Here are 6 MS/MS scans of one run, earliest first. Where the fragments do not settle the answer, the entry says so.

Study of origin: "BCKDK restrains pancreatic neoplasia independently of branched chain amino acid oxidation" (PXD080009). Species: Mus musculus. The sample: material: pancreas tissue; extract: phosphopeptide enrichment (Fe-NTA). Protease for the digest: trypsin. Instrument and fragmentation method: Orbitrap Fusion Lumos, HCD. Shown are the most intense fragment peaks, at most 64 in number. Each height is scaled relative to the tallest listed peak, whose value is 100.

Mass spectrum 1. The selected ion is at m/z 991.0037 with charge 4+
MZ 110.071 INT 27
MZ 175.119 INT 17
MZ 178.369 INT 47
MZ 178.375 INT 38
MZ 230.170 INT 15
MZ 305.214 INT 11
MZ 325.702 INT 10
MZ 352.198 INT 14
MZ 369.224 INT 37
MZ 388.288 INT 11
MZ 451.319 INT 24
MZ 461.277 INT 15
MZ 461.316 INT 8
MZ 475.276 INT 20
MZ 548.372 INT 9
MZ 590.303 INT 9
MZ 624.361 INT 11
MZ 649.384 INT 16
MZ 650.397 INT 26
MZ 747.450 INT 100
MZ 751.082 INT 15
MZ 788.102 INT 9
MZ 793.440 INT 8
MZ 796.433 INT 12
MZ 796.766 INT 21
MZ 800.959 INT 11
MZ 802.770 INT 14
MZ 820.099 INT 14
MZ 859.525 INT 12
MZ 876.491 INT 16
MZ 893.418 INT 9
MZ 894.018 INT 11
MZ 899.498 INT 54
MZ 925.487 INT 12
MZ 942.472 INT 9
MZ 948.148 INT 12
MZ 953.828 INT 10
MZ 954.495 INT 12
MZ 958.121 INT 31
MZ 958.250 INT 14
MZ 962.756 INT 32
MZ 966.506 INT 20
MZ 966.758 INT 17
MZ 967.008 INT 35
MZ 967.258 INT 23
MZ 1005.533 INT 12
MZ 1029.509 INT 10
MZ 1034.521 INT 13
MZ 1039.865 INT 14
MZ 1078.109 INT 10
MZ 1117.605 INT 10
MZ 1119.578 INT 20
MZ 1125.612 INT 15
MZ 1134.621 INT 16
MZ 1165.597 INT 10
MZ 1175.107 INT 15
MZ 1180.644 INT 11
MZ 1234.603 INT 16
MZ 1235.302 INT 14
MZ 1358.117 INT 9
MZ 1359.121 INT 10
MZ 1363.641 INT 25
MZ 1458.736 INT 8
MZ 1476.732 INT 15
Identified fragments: 747.450: y7, 899.498: b13-H3PO4(2+), 369.224: y3, 967.008: prec-H3PO4(4+) iso2, 110.071: H immonium, 650.397: y6, 1363.641: y12, 967.258: prec-H3PO4(4+) iso3, 966.506: prec-H3PO4(4+), 1119.578: y10, 475.276: b5(2+), 175.119: y1, 966.758: prec-H3PO4(4+) iso1, 1234.603: y11, 876.491: y8, 1125.612: b17-H3PO4(2+), 1476.732: y13, 352.198: y3-NH3, 1005.533: y9, 948.148: b21(3+), 305.214: cleaved tag, 800.959: b11(2+), 325.702: y6(2+), 1165.597: b17-H2O(2+), 590.303: PLQNH internal, 461.316: b1
First choice: [+304.2071]-REYPVPSLPTRQS[+79.9663]PLQNHLEDNEEPPALPPR, probability 0.95
PTMs: a TMTpro tag on the N-terminus and phosphorylation on S13; Formula: C165[13C]7H272N47[15N]2O56P; Bonds covered: 13 of 30; Measured neutral mass: 3959.986 Da

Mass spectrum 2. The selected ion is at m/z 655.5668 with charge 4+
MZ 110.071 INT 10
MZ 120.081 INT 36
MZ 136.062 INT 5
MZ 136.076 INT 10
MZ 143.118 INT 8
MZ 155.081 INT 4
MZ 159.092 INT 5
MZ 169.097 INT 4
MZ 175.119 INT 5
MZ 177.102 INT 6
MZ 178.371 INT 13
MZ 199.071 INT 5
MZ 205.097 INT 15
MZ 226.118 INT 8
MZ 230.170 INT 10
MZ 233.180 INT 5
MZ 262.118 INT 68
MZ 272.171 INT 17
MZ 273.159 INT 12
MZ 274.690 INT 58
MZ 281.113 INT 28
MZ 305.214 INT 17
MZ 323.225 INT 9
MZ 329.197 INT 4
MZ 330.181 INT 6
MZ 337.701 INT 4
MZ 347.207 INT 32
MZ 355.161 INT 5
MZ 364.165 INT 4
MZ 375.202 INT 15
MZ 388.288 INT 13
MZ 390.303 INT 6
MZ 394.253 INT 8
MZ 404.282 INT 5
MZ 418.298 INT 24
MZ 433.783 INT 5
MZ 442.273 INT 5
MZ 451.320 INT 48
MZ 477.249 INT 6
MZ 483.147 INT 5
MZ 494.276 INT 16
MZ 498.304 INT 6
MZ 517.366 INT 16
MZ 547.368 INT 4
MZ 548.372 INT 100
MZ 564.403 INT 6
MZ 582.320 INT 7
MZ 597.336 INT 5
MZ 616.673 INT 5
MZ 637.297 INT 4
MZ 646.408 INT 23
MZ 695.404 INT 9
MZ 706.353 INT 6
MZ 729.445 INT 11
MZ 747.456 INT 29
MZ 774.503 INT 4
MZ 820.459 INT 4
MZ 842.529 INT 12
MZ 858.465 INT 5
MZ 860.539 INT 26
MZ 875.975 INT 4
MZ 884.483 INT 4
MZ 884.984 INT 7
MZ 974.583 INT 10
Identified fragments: 548.372: y2, 274.690: y2(2+), 451.320: y1, 120.081: F immonium, 747.456: b4, 860.539: b5, 418.298: b1, 646.408: b3, 305.214: cleaved tag, 517.366: b2, 205.097: FG internal, 842.529: b5-H2O, 729.445: b4-H2O, 974.583: b6, 177.102: FG-CO internal, 390.303: a1
First choice: [+304.2071]-IVETINSDS[+79.9663]DS[+79.9663]EFGIPK[+304.2071], probability 0.35; [+304.2071]-IVETINS[+79.9663]DS[+79.9663]DSEFGIPK[+304.2071], probability 0.30; [+304.2071]-IVETINS[+79.9663]DSDS[+79.9663]EFGIPK[+304.2071], probability 0.30
These differ only in where the modification sits.
Measured neutral mass: 2618.238 Da

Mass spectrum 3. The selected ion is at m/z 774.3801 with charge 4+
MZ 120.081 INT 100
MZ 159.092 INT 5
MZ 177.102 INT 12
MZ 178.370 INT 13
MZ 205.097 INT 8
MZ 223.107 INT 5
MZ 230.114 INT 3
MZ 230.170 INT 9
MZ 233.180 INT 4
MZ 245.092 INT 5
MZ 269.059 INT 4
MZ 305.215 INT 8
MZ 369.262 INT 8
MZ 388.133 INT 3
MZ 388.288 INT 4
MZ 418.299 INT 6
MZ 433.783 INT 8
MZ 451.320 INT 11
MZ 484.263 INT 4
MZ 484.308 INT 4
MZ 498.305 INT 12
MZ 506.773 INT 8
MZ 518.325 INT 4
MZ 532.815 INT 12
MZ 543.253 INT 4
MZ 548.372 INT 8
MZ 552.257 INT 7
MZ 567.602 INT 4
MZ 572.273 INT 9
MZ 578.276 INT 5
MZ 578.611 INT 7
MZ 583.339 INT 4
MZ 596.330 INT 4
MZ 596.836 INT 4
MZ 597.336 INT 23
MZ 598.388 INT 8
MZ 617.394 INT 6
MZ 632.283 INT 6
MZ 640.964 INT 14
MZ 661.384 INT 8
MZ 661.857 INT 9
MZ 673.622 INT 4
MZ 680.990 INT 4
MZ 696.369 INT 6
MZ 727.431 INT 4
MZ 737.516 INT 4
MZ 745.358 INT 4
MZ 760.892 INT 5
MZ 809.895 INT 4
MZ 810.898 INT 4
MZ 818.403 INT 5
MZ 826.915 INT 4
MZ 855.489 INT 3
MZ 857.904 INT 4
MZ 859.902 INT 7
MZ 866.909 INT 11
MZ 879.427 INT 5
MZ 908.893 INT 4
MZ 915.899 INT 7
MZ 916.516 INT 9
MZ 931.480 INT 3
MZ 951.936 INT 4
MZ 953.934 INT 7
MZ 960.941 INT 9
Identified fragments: 120.081: F immonium, 451.320: y1, 661.384: b4, 598.388: y2, 305.215: cleaved tag, 418.299: b1, 727.431: y3, 855.489: y4, 931.480: b7-H3PO4
First choice: [+304.2071]-IEGGSS[+79.9663]NVFSMFEQTQIQEFK[+304.2071], probability 0.30; [+304.2071]-IEGGS[+79.9663]SNVFSMFEQTQIQEFK[+304.2071], probability 0.25; [+304.2071]-IEGGSSNVFS[+79.9663]MFEQTQIQEFK[+304.2071], probability 0.20; [+304.2071]-IEGGSSNVFSMFEQT[+79.9663]QIQEFK[+304.2071], probability 0.10
These differ only in where the modification sits.
Measured neutral mass: 3093.491 Da

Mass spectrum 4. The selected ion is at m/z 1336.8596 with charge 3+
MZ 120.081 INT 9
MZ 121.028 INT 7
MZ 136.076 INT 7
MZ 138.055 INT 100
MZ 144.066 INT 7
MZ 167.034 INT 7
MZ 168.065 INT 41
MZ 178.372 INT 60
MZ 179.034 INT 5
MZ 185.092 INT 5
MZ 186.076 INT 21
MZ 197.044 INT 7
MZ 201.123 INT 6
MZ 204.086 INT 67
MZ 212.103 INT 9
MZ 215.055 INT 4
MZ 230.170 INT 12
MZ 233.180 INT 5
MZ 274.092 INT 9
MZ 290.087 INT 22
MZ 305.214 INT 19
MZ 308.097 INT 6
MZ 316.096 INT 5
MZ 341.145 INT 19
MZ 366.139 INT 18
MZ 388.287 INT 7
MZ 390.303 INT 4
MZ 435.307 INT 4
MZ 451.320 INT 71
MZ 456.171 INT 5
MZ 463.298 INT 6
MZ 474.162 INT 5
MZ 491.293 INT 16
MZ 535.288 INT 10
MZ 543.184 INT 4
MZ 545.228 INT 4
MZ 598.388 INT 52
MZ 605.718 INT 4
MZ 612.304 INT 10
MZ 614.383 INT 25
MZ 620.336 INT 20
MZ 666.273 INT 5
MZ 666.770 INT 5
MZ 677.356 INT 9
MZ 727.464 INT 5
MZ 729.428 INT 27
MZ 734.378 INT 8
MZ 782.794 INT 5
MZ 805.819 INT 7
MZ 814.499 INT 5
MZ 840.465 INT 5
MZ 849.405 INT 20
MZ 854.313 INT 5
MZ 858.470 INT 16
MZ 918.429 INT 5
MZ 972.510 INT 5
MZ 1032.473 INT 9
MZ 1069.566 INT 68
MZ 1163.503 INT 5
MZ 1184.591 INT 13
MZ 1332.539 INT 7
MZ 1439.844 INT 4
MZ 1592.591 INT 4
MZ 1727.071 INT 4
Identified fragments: 451.320: y1, 1069.566: y6, 598.388: y2, 729.428: y3, 620.336: b2, 849.405: b5, 305.214: cleaved tag, 341.145: PNE internal, 858.470: y4, 491.293: b1, 1184.591: y7, 535.288: y6(2+), 677.356: b3, 1032.473: b7-H3PO4, 120.081: F immonium, 734.378: b4, 136.076: Y immonium, 463.298: a1, 972.510: y5, 840.465: y4-H2O, 918.429: b6-H3PO4, 456.171: DPNE internal, 1592.591: b11-H3PO4
First choice: [+304.2071]-WEGGDS[+79.9663]NS[+79.9663]DDYDLESDMSNGWDPNEMFK[+304.2071], probability 0.70; [+304.2071]-WEGGDS[+79.9663]NSDDY[+79.9663]DLESDMSNGWDPNEMFK[+304.2071], probability 0.10; [+304.2071]-WEGGDSNS[+79.9663]DDY[+79.9663]DLESDMSNGWDPNEMFK[+304.2071], probability 0.05
These differ only in where the modification sits.
Measured neutral mass: 4007.557 Da

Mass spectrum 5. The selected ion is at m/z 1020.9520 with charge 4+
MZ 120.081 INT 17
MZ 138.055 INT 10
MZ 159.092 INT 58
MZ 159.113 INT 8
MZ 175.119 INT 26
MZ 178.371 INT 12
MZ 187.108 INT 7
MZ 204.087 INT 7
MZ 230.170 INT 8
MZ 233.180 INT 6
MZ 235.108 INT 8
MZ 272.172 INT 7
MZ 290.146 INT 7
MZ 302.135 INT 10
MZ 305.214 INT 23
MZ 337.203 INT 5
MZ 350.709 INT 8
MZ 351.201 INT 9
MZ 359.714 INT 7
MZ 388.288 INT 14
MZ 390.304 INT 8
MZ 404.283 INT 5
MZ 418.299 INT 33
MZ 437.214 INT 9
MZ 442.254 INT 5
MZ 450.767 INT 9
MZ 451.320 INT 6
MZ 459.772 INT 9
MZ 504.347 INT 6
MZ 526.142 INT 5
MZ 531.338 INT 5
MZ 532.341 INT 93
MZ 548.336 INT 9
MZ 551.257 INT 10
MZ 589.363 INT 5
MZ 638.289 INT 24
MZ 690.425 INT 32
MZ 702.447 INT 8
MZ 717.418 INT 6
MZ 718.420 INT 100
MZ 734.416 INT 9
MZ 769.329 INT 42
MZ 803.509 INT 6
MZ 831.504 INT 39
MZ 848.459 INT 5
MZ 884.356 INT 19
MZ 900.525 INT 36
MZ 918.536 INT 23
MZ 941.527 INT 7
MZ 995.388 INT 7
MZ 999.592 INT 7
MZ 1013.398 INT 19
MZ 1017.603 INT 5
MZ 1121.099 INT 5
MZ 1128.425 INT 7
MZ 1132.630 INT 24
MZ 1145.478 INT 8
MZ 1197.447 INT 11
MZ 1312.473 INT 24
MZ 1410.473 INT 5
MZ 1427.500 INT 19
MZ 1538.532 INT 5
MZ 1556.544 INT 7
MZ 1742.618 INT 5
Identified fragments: 718.420: b3, 532.341: b2, 159.092: W immonium, 769.329: y6, 831.504: b4, 900.525: b5-H2O, 418.299: b1, 690.425: a3, 175.119: y1, 638.289: y5, 1312.473: y11-H3PO4, 1132.630: b7, 305.214: cleaved tag, 918.536: b5, 1013.398: y8, 884.356: y7, 1427.500: y12-H3PO4, 120.081: F immonium, 1197.447: y10-H3PO4, 302.135: SVD internal, 551.257: y4, 437.214: y3, 548.336: K[+304.2071]D internal, 734.416: WK[+304.2071]D internal, 1145.478: y16-H3PO4(2+), 159.113: SV-CO internal, 390.304: a1, 1556.544: y13-H3PO4, 290.146: y2, 999.592: b6-H2O, 1128.425: y9, 187.108: SV internal, 995.388: y8-H2O, 504.347: a2, 803.509: a4, 1742.618: y14-H3PO4, 1121.099: b13(2+), 1017.603: b6, 848.459: NWK[+304.2071]D internal
First choice: [+304.2071]-LNWLSVDFNNWK[+304.2071]DWEDDS[+79.9663]DEDMSNFDR, probability 0.99
PTMs: a TMTpro tag on the N-terminus, a TMTpro tag on K12 and phosphorylation on S18; Formula: C164[13C]14H253N40[15N]4O62PS; Bonds covered: 17 of 26; Measured neutral mass: 4079.779 Da

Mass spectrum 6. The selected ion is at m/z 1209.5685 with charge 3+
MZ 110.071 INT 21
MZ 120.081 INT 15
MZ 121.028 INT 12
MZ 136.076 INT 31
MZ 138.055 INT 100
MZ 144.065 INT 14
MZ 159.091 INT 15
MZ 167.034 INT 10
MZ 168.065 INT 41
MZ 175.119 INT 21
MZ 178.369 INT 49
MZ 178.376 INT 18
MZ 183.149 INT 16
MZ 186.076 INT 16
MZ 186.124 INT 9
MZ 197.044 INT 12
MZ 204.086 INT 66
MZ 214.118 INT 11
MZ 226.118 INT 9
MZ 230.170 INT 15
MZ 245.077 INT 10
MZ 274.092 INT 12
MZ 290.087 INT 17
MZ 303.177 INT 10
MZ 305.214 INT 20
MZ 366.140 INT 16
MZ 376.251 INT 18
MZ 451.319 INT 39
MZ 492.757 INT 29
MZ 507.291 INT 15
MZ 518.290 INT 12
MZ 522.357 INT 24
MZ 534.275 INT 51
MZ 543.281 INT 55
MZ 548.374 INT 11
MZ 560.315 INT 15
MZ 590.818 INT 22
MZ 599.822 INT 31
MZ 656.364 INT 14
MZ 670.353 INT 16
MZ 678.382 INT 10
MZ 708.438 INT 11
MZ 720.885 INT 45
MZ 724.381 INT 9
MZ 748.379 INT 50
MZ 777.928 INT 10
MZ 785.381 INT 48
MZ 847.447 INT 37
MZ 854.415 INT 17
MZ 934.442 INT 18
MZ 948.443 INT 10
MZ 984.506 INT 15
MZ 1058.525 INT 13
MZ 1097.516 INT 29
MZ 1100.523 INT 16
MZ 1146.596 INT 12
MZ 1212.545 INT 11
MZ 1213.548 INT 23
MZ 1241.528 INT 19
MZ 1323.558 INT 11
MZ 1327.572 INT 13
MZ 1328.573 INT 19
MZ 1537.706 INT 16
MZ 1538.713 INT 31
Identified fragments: 543.281: b8(2+), 534.275: b8-H2O(2+), 748.379: b5, 720.885: b11(2+), 847.447: b6, 599.822: b9(2+), 492.757: b7(2+), 590.818: b9-H2O(2+), 110.071: H immonium, 305.214: cleaved tag, 984.506: b7, 656.364: b10(2+), 518.290: b3-H2O
First choice: [+304.2071]-GSSPDVHTLLEITEES[+79.9663]DAVLVDK[+304.2071]S[+79.9663]DSD, probability 0.30; [+304.2071]-GSSPDVHTLLEITEESDAVLVDK[+304.2071]S[+79.9663]DS[+79.9663]D, probability 0.20; [+304.2071]-GSSPDVHTLLEITEES[+79.9663]DAVLVDK[+304.2071]SDS[+79.9663]D, probability 0.15; [+304.2071]-GSSPDVHTLLEIT[+79.9663]EESDAVLVDK[+304.2071]S[+79.9663]DSD, probability 0.10
These differ only in where the modification sits.
Measured neutral mass: 3625.684 Da